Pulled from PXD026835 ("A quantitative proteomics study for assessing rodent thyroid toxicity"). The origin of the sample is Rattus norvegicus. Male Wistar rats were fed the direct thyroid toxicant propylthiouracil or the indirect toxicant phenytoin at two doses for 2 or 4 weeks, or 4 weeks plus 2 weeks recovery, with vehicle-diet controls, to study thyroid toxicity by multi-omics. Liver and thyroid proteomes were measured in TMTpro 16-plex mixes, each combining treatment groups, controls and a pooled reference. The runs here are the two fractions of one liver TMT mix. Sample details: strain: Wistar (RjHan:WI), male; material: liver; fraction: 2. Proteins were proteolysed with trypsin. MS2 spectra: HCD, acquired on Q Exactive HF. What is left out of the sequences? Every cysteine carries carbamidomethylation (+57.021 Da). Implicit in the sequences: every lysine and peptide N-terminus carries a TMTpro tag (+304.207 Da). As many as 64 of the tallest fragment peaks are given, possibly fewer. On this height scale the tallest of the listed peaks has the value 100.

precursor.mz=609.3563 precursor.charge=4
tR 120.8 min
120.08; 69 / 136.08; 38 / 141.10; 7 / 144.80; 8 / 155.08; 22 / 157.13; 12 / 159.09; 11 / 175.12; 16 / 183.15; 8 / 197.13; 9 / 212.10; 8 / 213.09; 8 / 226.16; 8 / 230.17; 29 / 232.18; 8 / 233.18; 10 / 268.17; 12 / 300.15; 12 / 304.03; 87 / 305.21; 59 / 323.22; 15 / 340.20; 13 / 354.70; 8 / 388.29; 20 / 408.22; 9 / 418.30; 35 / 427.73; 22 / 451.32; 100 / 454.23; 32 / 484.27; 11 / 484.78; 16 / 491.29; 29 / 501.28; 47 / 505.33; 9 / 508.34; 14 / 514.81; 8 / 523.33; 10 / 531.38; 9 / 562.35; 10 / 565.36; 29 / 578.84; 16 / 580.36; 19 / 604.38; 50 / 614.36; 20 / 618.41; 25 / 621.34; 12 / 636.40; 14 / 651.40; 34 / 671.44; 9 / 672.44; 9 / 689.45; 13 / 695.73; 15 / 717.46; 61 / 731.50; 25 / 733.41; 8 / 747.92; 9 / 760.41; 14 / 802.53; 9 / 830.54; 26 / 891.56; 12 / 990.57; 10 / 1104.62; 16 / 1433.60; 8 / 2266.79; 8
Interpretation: WLLLCNPGLADLIAEK [high]
Elemental formula: C100[13C]14H186N22[15N]4O29S; Calculated monoisotopic mass: 2433.3951 Da; Matched intensity: 37%; Cleavages seen: 9 of 15; From protein: Glycogen phosphorylase, liver form (Pygl, P09811); Protein positions: 492-507; Taxon: Rattus norvegicus; Stretches of unproven order: P7-I13
Annotated peaks: 159.09 (W immonium), 226.16 (y1++), 268.17 (int. PGL), 300.15 (int. LAD), 305.21 (whole tag), 451.32 (y1), 454.23 (int. PGLAD), 491.29 (b1), 562.35 (y2-H2O), 580.36 (y2), 604.38 (b2), 651.40 (y3), 717.46 (b3), 830.54 (b4), 990.57 (b5), 1104.62 (b6)